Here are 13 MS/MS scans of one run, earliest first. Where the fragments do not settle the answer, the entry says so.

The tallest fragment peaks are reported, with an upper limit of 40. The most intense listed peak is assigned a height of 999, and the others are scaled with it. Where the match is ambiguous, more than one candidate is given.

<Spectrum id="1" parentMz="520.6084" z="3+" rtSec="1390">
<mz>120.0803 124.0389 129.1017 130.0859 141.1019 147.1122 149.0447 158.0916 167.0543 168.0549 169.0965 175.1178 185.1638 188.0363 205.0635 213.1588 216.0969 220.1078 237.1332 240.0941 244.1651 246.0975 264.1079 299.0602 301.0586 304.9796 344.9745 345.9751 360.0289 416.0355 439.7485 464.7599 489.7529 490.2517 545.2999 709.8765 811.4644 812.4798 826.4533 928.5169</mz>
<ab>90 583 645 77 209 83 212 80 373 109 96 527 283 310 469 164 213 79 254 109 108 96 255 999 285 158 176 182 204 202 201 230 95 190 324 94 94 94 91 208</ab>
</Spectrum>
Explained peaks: 175.1178 y1 | 545.2999 y5 | 928.5169 y9 | 464.7599 y9^2+ | 205.0635 b2 | 158.0916 y1-NH3
Shortlist: {"GM(+15.99)IVTNPGTKPSSVR": 0.90}

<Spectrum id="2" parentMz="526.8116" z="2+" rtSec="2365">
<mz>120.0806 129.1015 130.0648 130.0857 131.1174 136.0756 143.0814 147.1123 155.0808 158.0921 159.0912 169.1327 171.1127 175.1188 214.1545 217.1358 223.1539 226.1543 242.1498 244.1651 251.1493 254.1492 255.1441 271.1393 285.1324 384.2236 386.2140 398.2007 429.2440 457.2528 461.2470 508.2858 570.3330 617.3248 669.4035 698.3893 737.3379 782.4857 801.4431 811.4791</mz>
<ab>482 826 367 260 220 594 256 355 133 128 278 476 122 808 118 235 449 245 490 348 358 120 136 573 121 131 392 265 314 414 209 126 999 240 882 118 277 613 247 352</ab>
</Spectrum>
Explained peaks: 175.1188 y1 | 386.2140 y4 | 457.2528 y5 | 570.3330 y6 | 669.4035 y7 | 782.4857 y8 | 143.0814 b2 | 271.1393 b3 | 384.2236 b4 | 158.0921 y1-NH3 | 255.1441 y2-NH3 | 242.1498 internal LAG
Shortlist: {"AAQLVLAGGPR": 0.99}

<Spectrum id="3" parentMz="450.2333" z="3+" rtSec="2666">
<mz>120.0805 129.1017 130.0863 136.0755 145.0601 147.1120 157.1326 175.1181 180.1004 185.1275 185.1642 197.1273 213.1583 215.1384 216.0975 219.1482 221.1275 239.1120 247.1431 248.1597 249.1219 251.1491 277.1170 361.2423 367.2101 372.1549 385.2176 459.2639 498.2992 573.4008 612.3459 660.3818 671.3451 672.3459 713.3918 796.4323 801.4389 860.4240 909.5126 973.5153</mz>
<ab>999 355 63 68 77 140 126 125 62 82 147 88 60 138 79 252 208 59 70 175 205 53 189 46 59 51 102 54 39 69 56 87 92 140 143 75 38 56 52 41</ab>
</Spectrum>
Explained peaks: 147.1120 y1 | 248.1597 y2 | 385.2176 y3 | 498.2992 y4 | 612.3459 y5 | 713.3918 y6 | 860.4240 y7 | 973.5153 y8 | 247.1431 b2 | 129.1017 y1-H2O | 130.0863 y1-NH3 | 367.2101 y3-H2O | 796.4323 y7-CH4SO | 909.5126 y8-CH4SO | 219.1482 a2 | 216.0975 internal TN | 239.1120 internal HT | 249.1219 internal FE-CO | 251.1491 internal LH | 277.1170 internal FE | 120.0805 immonium F
Shortlist: {"VFELM(+15.99)TNLHTK": 0.99}

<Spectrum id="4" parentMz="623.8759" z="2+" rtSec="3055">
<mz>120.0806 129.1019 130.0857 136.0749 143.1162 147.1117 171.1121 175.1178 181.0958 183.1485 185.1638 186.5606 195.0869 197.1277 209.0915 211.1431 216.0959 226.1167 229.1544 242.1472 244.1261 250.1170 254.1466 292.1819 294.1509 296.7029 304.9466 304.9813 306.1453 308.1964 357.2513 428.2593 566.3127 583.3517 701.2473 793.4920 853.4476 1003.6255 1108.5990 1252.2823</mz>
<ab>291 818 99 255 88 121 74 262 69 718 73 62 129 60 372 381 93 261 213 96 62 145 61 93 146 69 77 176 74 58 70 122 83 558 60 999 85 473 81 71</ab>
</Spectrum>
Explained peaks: 175.1178 y1 | 583.3517 y5 | 292.1819 y5^2+ | 793.4920 y7 | 1003.6255 y9 | 244.1261 b2 | 226.1167 b2-H2O | 308.1964 internal PLP
Shortlist: {"DKPLPIPPTLR": 0.90}

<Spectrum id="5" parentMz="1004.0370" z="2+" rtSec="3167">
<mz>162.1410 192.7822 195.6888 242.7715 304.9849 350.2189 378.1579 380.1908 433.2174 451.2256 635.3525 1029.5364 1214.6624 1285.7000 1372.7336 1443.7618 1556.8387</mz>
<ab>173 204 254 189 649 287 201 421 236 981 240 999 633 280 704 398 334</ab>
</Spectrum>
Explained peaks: 1029.5364 y9 | 1214.6624 y11 | 1285.7000 y12 | 1372.7336 y13 | 1443.7618 y14 | 1556.8387 y15 | 380.1908 b3 | 451.2256 b4 | 635.3525 b6 | 433.2174 b4-H2O
Shortlist: {"EIHALASAGKPLASWTAQR": 0.90}

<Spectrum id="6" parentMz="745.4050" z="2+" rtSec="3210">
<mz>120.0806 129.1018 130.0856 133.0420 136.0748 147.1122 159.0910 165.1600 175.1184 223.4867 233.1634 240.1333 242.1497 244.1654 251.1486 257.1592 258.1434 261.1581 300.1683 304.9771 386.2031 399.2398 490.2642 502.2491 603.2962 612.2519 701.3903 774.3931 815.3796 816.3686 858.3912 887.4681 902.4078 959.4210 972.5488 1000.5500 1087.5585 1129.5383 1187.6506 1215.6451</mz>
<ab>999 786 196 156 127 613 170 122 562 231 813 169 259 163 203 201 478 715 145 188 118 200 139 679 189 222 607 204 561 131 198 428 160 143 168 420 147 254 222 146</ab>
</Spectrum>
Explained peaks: 147.1122 y1 | 490.2642 y4 | 774.3931 b7 | 887.4681 b8 | 1000.5500 b9 | 1215.6451 b11 | 129.1018 y1-H2O | 130.0856 y1-NH3 | 257.1592 y2-H2O | 258.1434 y2-NH3 | 386.2031 y3-NH3 | 1187.6506 a11 | 120.0806 immonium F
Shortlist: {"RFGGVQELLSQQK": 0.90}

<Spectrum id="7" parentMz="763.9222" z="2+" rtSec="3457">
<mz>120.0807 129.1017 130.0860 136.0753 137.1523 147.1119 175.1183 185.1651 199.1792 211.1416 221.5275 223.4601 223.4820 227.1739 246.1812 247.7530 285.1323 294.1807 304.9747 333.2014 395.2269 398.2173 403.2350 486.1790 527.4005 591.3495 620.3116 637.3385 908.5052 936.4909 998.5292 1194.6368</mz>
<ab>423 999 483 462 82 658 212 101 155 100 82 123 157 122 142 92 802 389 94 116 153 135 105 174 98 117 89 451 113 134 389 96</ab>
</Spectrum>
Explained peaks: 147.1119 y1 | 294.1807 y2 | 395.2269 y3 | 591.3495 y5 | 285.1323 b2 | 398.2173 b3 | 936.4909 b8 | 129.1017 y1-H2O | 130.0860 y1-NH3 | 908.5052 a8 | 211.1416 internal PI | 120.0807 immonium F
Shortlist: {"FHLGDRPIPVTFK": 0.99}

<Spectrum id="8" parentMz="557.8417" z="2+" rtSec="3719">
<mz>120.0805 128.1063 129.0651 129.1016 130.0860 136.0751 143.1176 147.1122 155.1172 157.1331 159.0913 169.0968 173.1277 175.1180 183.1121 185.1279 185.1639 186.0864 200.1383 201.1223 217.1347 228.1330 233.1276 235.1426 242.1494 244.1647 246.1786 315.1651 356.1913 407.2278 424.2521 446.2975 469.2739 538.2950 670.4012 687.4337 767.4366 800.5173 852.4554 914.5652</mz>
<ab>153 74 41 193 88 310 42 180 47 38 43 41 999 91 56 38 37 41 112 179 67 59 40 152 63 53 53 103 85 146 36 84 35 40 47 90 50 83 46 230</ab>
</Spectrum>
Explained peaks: 147.1122 y1 | 246.1786 y2 | 446.2975 y4 | 687.4337 y6 | 800.5173 y7 | 914.5652 y8 | 201.1223 b2 | 315.1651 b3 | 129.1016 y1-H2O | 130.0860 y1-NH3 | 670.4012 y6-NH3 | 183.1121 b2-H2O | 538.2950 b5-H2O | 173.1277 a2 | 200.1383 internal NL-CO | 228.1330 internal NL | 242.1494 internal LQ | 356.1913 internal NLQ | 469.2739 internal NLQL
Shortlist: {"TVNLQLSLVK": 0.99}

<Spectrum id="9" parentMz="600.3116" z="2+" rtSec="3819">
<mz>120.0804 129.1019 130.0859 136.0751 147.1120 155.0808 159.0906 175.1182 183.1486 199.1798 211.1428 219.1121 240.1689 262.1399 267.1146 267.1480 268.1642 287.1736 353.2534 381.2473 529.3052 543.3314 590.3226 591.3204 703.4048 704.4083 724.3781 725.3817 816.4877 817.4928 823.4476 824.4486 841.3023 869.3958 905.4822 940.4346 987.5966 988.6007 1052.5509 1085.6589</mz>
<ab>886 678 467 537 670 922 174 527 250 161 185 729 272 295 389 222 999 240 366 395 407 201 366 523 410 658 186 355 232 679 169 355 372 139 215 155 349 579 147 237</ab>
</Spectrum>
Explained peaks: 147.1120 y1 | 869.3958 b7 | 940.4346 b8 | 129.1019 y1-H2O | 130.0859 y1-NH3 | 591.3204 prec-H2O^2+ | 120.0804 immonium F
Shortlist: {"(-17.03)-QMQTHFLALK": 0.70, "FFNYVPSGIR": 0.15, "other": 0.15}
Further peaks fit a co-eluting peptide: IPGIIISASAVR/2 at m/z 598.87, with 175.1182 y1 | 211.1428 b2 | 268.1642 b3 | 381.2473 b4 | 590.3226 y6 | 703.4048 y7

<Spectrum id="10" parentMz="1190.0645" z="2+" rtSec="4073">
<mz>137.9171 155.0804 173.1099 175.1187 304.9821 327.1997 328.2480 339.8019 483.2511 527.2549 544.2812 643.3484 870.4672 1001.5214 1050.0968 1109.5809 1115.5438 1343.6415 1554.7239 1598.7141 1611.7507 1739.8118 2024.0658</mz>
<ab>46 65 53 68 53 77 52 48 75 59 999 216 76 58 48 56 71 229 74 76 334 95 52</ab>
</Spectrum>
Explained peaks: 175.1187 y1 | 544.2812 y5 | 643.3484 y6 | 870.4672 y9 | 1001.5214 y10 | 1115.5438 y11 | 1343.6415 y13 | 1554.7239 y15 | 1611.7507 y16 | 1739.8118 y17 | 155.0804 b2 | 527.2549 y5-NH3 | 327.1997 internal GAVV | 483.2511 internal PSGIQ
Shortlist: {"GPMPSGIQGPNPMNMGAVVPQGSR": 0.90}

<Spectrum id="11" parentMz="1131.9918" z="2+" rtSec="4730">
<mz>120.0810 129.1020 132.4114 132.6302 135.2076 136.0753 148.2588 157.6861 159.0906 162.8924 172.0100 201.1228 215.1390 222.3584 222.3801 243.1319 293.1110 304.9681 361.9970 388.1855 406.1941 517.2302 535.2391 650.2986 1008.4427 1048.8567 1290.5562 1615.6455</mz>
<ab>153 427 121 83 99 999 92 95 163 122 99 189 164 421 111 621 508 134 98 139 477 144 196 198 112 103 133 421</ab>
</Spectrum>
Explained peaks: 650.2986 y6 | 1008.4427 y9 | 1615.6455 y13 | 243.1319 b2 | 406.1941 b3 | 535.2391 b4 | 129.1020 y1-H2O | 201.1228 y2-NH3 | 388.1855 b3-H2O | 517.2302 b4-H2O | 215.1390 a2 | 293.1110 internal YE | 136.0753 immonium Y | 159.0906 immonium W
Shortlist: {"ELYELWEEYETQSSEEAK": 0.90}

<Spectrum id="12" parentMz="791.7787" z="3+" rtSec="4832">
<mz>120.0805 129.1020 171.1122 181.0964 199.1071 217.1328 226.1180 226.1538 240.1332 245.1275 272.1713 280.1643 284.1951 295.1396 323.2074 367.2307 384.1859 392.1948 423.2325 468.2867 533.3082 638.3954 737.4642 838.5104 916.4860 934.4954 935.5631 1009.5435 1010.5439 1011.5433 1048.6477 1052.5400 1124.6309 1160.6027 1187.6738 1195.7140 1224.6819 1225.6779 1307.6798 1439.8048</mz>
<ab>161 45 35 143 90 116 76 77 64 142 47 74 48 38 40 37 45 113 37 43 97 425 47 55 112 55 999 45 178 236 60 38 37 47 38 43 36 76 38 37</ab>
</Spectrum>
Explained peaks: 272.1713 y2 | 638.3954 y6 | 737.4642 y7 | 838.5104 y8 | 935.5631 y9 | 468.2867 y9^2+ | 1048.6477 y10 | 1195.7140 y11 | 934.4954 b9 | 533.3082 b5-H2O | 423.2325 b8-H2O^2+ | 916.4860 b9-H2O | 1160.6027 b11-H2O | 1307.6798 b12-H2O | 199.1071 a2 | 171.1122 internal GL | 217.1328 internal PF-CO | 226.1180 internal PQ | 226.1538 internal PK | 245.1275 internal PF | 323.2074 internal PPK | 367.2307 internal VPGL | 384.1859 internal PQSA | 392.1948 internal PFF | 120.0805 immonium F
Shortlist: {"EPPKVPQSAPFFIPTVPGLVPR": 0.90}

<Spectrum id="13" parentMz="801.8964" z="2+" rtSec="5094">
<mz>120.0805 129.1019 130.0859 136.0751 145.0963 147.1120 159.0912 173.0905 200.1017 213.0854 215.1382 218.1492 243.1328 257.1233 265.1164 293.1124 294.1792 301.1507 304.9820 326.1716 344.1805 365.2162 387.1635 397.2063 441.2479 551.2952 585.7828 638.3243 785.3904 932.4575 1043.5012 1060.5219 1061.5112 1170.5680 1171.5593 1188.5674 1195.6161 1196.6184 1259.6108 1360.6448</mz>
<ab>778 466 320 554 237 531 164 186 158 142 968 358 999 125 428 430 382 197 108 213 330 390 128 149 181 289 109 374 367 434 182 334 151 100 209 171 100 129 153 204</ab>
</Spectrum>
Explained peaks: 147.1120 y1 | 218.1492 y2 | 365.2162 y3 | 551.2952 y4 | 638.3243 y5 | 785.3904 y6 | 932.4575 y7 | 1060.5219 y8 | 1188.5674 y9 | 1259.6108 y10 | 1360.6448 y11 | 243.1328 b2 | 344.1805 b3 | 129.1019 y1-H2O | 130.0859 y1-NH3 | 1043.5012 y8-NH3 | 1170.5680 y9-H2O | 1171.5593 y9-NH3 | 585.7828 y9-H2O^2+ | 326.1716 b3-H2O | 397.2063 b4-H2O | 215.1382 a2 | 145.0963 internal TA-CO | 173.0905 internal TA | 200.1017 internal AQ | 257.1233 internal QQ | 301.1507 internal TAQ | 120.0805 immonium F | 159.0912 immonium W
Shortlist: {"IETAQQFFSWFAK": 0.99}

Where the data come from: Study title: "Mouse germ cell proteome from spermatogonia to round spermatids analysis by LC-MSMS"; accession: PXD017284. The sample was prepared from Mus musculus. Recorded for this sample: material: male germ cells; fraction: fraction 5. Proteins were digested with trypsin. Instrument = Q Exactive HF; fragmentation = HCD.